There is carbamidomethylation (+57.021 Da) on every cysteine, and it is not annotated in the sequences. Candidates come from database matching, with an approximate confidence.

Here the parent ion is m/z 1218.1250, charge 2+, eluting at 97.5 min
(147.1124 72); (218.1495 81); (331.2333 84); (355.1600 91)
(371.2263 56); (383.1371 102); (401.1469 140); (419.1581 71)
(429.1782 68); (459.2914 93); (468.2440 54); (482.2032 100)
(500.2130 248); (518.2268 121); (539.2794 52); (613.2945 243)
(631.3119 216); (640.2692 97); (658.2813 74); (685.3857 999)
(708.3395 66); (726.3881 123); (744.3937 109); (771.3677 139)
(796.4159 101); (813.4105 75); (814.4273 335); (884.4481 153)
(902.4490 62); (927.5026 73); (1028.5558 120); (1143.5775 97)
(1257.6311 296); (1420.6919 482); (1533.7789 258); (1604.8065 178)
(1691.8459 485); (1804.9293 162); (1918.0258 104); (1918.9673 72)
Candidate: EMASVLISALYNDTIEPEQLAK
Match confidence: very strong
Lower-ranked matches: -
Modifications: none; Precursor mass error: +2.2 ppm; Share of listed intensity explained: 87%; Bond coverage: 16 of 21; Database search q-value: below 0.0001; Observed mass: 2434.235 Da; Residues whose order the peaks leave open: E1-S4, T14-I15, P17-E18
Fragment assignments:
(147.1124 72) y1+; (218.1495 81) y2+; (331.2333 84) y3+; (355.1600 91) internal-PEQ
(371.2263 56) internal-ASVL; (383.1371 102) unassigned; (401.1469 140) b4-H2O+; (419.1581 71) b4+
(429.1782 68) unassigned; (459.2914 93) y4+; (468.2440 54) internal-PEQL; (482.2032 100) unassigned
(500.2130 248) b5-H2O+; (518.2268 121) b5+; (539.2794 52) internal-PEQLA; (613.2945 243) b6-H2O+
(631.3119 216) b6+; (640.2692 97) unassigned; (658.2813 74) unassigned; (685.3857 999) y6+
(708.3395 66) unassigned; (726.3881 123) b7-H2O+; (744.3937 109) b7+; (771.3677 139) unassigned
(796.4159 101) y7-H2O+; (813.4105 75) b8-H2O+; (814.4273 335) y7+; (884.4481 153) b9-H2O+
(902.4490 62) unassigned; (927.5026 73) unassigned; (1028.5558 120) y9+; (1143.5775 97) y10+
(1257.6311 296) y11+; (1420.6919 482) y12+; (1533.7789 258) y13+; (1604.8065 178) y14+
(1691.8459 485) y15+; (1804.9293 162) y16+; (1918.0258 104) y17+; (1918.9673 72) unassigned

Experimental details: Biological source: Marchantia polymorpha. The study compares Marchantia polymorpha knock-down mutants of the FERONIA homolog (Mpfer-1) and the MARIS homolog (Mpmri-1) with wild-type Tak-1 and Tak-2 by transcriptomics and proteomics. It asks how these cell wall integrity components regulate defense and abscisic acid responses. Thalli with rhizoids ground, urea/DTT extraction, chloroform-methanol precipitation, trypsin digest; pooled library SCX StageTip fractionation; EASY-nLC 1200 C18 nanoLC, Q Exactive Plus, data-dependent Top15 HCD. Sample details: run type: fraction series; material: thallus with rhizoids; pooled conditions: Tak-1, Tak-2, Mpfer-1, Mpmri-1; extract: strong cation exchange fractionation; fraction: SCX fraction 8. Peptides were generated by digestion with trypsin. The fragmentation method was HCD, and the measurements were made on Q Exactive Plus.